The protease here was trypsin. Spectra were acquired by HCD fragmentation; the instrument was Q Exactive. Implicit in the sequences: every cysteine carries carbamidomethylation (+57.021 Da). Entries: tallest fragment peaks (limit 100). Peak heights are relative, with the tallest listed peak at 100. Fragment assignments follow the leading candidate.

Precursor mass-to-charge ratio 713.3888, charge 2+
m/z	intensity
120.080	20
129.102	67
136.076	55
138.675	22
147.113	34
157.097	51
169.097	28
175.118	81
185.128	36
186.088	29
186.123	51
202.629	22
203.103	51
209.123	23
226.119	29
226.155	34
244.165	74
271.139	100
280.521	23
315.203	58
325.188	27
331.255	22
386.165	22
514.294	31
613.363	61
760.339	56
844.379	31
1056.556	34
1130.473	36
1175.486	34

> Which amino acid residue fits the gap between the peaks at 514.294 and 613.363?
The spacing of 99.069 matches valine (V), whose residue mass is 99.068.

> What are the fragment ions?
147.113 -> y1 +K; 244.165 -> y2 +P; 315.203 -> y3 +A; 514.294 -> y5 +AQ; 613.363 -> y6 +V; 1056.556 -> y10; 157.097 -> b2 +VG; 271.139 -> b3 +N; 226.155 -> y2-H2O; 129.102 -> a2; 169.097 -> internal-AP; 386.165 -> internal-GNVD

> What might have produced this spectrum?
VGNVDNTIVAQAPK, 99%

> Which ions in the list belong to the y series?
y1, y2, y3, y5, y6 and y10.

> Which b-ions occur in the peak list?
b2 and b3.

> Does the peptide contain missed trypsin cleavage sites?
None.

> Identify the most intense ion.
The peak at m/z 271.139 belongs to b3, i.e. the first 3 residues (VGN), charge 1+.